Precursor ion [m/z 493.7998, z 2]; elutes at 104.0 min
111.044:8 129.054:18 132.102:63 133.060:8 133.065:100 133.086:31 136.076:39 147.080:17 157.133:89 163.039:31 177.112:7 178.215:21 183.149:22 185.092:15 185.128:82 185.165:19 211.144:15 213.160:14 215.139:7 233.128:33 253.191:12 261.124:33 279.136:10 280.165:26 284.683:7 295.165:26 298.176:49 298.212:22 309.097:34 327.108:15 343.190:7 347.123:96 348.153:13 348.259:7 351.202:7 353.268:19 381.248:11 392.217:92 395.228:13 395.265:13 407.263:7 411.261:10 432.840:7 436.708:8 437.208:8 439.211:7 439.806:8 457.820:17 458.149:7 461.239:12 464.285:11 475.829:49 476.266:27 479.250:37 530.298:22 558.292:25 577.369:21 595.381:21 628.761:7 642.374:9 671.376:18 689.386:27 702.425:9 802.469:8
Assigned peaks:
* 132.102 = y1
* 136.076 = imm Y
* 157.133 = a2
* 185.128 = b2
* 280.165 = PLS-18 internal
* 295.165 = y2
* 298.176 = PLS internal
* 298.212 = b3
* 348.153 = SPY internal
* 392.217 = y3
* 395.228 = PLSP internal
* 395.265 = b4
* 411.261 = LPLS internal
* 461.239 = y4-18
* 479.250 = y4
* 558.292 = PLSPY internal
* 577.369 = b6-18
* 595.381 = b6
* 671.376 = y6-18
* 689.386 = y6
* 802.469 = y7
Putative peptide: ALLPLSPYL
Conf.: almost certain
Mods: none | Elemental formula: C49H79N9O12 | Calculated monoisotopic mass: 985.5848 Da | Mass error: +0.2 ppm | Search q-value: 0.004 | Taxon: Homo sapiens | Measured neutral mass: 985.585 Da | Stretches of unproven order: A1-L2

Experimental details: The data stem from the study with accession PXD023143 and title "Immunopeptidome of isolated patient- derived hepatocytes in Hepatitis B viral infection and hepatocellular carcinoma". The sample was taken from Homo sapiens. Experimental condition: extract: HLA-I bound peptides (immunoprecipitation). The peptides were analyzed without enzymatic digestion. Recorded with HCD fragmentation (instrument: Orbitrap Fusion Lumos).